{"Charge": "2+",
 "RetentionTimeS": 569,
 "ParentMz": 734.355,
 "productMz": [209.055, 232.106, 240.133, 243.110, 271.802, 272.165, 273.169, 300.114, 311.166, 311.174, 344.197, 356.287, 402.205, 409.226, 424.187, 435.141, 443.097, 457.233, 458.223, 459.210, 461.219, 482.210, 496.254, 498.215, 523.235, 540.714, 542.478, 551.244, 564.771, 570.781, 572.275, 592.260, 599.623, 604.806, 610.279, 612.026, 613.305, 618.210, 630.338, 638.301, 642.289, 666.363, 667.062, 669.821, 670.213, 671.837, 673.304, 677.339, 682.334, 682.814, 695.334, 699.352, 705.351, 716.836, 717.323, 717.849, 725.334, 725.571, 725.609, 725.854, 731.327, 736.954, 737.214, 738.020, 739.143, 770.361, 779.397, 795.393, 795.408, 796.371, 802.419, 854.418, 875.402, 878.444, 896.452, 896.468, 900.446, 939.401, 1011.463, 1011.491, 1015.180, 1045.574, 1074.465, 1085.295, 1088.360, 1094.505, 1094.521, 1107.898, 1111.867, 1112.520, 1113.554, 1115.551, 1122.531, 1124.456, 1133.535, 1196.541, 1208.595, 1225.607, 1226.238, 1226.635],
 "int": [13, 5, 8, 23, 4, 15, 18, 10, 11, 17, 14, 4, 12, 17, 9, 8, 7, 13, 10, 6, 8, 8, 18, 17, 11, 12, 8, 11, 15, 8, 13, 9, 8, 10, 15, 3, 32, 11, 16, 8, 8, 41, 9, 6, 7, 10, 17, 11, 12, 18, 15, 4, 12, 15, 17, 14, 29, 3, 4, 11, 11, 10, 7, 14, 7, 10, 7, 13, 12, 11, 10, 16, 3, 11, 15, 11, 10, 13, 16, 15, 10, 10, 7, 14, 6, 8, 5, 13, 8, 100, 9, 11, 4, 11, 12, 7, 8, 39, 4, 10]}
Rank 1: NQITDTEGISHPR
Confidence: 99%
Chemical formula: C60H98N20O23 | Calculated mass: 1466.7114 Da | Cleavages seen: 10 of 12 | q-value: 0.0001 | Measured neutral mass: 1466.695 Da | Cleavage: one end was not made by the enzyme
Peak annotations:
- b2, 243.110
- y2, 272.165
- y3, 409.226
- b4, 457.233
- internal-QITD, 458.223
- y4, 496.254
- b5, 572.275
- y11-NH3^2, 604.806
- y11^2, 613.305
- b12-H2O^2, 638.301
- y6, 666.363
- b6, 673.304
- y12^2, 677.339
- precursor-NH3^2, 725.854
- y7, 795.408
- y8-H2O, 878.444
- y8, 896.452
- y9, 1011.491
- y10-H2O, 1094.521
- y10, 1112.520
- b11, 1196.541
- y11-NH3, 1208.595
- y11, 1225.607

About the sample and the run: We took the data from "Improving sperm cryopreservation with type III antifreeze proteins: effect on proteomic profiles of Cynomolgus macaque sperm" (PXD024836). The sample: organism: Macaca fascicularis; material: sperm. Digestion: trypsin. Instrument: timsTOF Pro.